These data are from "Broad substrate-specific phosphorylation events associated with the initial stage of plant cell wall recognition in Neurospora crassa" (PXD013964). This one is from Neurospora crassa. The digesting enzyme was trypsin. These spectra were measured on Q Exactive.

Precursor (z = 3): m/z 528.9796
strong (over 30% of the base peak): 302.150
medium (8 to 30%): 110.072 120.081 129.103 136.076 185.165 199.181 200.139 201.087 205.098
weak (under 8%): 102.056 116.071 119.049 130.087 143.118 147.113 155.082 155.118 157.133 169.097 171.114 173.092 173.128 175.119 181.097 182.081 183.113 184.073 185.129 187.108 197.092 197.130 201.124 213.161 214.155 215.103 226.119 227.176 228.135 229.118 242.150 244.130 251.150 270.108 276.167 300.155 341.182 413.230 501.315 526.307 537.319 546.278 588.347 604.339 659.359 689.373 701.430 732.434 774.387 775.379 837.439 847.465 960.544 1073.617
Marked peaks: 175.119 y1; 604.339 y5; 732.434 y6; 847.465 y7; 960.544 y8; 1073.617 y9; 537.319 y9++; 213.161 b2; 185.165 a2; 102.056 immonium E
Candidates, best first: {"VIAEVILDKTTNIR": "90%"}
Modifications: none
Mass error: -4.8 ppm
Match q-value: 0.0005
From protein: tRNA (guanine(37)-N(1))-methyltransferase (trm5, F5HAU9)
Protein positions: 178-191